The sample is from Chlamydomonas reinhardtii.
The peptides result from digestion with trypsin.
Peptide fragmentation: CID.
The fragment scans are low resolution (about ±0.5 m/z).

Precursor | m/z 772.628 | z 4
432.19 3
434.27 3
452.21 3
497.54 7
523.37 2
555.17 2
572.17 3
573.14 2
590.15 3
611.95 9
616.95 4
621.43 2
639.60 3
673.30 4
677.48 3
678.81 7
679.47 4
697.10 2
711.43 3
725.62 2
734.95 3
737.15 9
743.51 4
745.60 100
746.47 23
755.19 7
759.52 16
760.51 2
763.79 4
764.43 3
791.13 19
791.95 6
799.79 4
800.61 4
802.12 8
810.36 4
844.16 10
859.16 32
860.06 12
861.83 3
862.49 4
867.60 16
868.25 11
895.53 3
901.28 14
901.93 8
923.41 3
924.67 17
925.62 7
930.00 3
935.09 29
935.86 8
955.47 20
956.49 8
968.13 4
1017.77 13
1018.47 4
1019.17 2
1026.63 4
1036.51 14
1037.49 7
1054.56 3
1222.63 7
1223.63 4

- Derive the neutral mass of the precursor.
  The neutral mass is 3086.483 Da, from (m/z − 1.00728) × 4.

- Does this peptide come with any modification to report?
  Modifications to report: none.

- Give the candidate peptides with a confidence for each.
  1. EGVTTATSHGLWMNIPDYDAPTQMVKPK	99%

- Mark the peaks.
  745.60 y13(2+) | 859.16 y15(2+) | 935.09 y25(3+) | 791.13 b15-18(2+) | 924.67 y16(2+) | 867.60 y23(3+) | 901.28 y24(3+) | 1017.77 y17(2+) | 844.16 y22(3+) | 802.12 y14(2+) | 1222.63 b12-18 | 1223.63 b12-18 M+1 | 743.51 b14(2+) | 923.41 b10-18 | 1054.56 b11

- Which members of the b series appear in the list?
  b11 and b14.

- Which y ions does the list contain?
  y13, y14, y15, y16, y17, y22, y23, y24 and y25.